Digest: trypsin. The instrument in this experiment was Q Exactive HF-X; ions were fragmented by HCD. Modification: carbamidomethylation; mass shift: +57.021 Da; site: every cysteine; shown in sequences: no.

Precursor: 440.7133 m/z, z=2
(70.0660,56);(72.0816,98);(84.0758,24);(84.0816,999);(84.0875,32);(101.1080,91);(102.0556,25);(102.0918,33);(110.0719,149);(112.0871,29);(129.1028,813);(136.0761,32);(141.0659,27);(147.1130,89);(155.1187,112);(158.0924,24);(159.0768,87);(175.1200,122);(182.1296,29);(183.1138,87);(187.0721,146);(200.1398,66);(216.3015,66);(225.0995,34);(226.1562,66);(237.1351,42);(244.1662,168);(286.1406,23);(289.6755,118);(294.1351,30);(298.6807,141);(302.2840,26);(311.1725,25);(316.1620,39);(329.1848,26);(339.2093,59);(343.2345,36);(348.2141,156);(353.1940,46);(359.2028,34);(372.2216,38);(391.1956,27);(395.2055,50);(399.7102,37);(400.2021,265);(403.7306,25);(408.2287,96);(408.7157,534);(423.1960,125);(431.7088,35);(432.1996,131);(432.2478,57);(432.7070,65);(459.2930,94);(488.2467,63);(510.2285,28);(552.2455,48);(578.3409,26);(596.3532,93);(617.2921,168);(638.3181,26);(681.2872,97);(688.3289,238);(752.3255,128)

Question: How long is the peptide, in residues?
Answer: A total of 7 residues.

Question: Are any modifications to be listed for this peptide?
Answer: Affirmative: oxidation on M6.

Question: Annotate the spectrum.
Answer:
mz,ion
84.0816,imm K-NH3
101.1080,a1
102.0556,imm E
112.0871,imm R-NH3
158.0924,y1-NH3
175.1200,y1
182.1296,b2-H2O
183.1138,b2-NH3
200.1398,b2
311.1725,b3-H2O
329.1848,b3
359.2028,y3-CH4SO
408.7157,prec-CH4SO++
431.7088,prec-H2O++
432.1996,prec-NH3++
488.2467,y4-CH4SO
552.2455,y4
617.2921,y5-CH4SO
681.2872,y5
688.3289,y6-CH4SO
752.3255,y6

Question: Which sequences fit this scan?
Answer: {"KAEETM(+15.99)R": "almost certain, 99%"}

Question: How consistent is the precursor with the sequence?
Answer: The expected m/z is 440.7133, making the error 0.0 ppm.

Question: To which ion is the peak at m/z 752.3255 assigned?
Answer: The peak at m/z 752.3255 is y6: the last 6 residues (AEETMR), charge 1+.